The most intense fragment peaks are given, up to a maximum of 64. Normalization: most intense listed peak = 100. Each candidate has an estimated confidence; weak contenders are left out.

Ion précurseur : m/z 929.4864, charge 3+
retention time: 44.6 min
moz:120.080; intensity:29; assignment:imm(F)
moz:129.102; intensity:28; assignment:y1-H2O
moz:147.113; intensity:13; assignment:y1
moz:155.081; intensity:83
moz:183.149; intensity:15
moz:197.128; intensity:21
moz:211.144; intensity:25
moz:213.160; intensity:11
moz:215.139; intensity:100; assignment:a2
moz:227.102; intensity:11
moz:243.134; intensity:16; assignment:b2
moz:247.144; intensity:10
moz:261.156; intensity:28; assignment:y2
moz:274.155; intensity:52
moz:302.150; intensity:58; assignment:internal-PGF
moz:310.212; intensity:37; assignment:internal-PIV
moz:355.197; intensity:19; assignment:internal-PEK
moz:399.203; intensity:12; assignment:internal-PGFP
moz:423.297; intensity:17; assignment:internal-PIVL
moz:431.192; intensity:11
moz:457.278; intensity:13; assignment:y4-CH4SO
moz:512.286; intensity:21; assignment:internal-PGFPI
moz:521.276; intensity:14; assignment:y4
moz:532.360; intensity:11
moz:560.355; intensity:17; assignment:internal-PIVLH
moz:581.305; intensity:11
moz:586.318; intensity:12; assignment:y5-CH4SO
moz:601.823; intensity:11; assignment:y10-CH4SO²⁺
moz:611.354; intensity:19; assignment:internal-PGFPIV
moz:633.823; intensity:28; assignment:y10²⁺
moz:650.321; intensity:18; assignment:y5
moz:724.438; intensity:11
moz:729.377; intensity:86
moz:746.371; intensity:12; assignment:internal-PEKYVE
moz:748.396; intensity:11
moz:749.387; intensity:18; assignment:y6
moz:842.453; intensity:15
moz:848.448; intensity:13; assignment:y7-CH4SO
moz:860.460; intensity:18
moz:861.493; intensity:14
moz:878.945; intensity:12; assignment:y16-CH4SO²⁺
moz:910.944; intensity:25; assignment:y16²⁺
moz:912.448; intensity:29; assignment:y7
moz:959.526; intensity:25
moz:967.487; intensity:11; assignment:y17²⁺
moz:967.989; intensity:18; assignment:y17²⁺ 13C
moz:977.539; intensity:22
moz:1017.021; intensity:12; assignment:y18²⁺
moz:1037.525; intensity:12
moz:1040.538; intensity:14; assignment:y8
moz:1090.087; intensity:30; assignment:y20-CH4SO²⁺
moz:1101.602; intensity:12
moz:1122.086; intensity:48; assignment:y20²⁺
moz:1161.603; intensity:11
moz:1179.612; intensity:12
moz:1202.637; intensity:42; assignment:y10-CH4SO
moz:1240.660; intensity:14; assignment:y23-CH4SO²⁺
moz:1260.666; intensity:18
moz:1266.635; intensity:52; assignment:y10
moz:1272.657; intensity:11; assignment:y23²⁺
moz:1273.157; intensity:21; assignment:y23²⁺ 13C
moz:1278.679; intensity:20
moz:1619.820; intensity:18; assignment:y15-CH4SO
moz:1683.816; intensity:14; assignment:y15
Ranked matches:
1. ELPGFPIVLHGSSSVPEKYVEM(ox)INK (99%)
Precursor mass error: +0.5 ppm
Intensity explained: 63%
Cleavages seen: 14 of 24
Protein: Fructose-1,6-bisphosphate aldolase, class II (fba, A0A2A6ECV4)
Location: 226-250
Species: Prevotella intermedia

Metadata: Derived from Prevotella intermedia ATCC 25611 = DSM 20706. Recorded for this sample: strain: ATCC 25611; medium: brain-heart infusion and tryptic soy broth with hemin, vitamin K and cysteine; time: 24 h growth. The protein sample was treated with trypsin for digestion. Measured on Orbitrap Fusion Lumos.